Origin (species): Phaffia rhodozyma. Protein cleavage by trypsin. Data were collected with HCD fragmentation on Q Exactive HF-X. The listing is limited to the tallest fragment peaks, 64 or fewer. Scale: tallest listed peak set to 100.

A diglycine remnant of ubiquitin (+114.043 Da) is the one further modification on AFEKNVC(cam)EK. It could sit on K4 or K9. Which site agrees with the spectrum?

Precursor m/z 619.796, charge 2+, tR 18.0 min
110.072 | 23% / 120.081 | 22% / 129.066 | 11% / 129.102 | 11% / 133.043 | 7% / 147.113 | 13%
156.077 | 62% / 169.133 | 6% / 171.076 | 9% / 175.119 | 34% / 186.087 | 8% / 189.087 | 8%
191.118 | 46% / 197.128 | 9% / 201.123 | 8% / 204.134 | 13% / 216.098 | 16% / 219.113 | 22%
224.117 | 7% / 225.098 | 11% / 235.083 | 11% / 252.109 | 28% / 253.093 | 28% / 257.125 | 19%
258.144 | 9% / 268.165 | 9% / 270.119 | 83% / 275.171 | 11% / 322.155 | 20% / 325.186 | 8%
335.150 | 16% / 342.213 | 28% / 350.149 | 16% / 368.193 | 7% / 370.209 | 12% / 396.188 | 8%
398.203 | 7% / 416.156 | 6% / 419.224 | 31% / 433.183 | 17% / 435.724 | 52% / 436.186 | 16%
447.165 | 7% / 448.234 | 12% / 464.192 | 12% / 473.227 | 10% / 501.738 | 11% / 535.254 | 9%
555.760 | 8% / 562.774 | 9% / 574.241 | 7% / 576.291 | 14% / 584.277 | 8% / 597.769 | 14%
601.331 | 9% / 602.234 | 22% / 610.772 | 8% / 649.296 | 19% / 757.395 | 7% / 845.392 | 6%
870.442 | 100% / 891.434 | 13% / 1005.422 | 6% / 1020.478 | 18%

With the modification at K4, the peptide reads AFEK(gg)NVC(cam)EK. Evidence: y1 at 147.113, y3 at 436.186 and y4 at 535.254. Fits K4. Does not fit K9.

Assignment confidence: confident, 99%
Ions assigned: 120.081 immonium F; 129.102 y1-H2O; 133.043 immonium C(cam); 147.113 y1; 191.118 a2; 219.113 b2; 258.144 y2-H2O; 436.186 y3; 501.738 y7-H2O 2+; 535.254 y4; 584.277 y8 2+; 649.296 y5; 891.434 y6; 1020.478 y7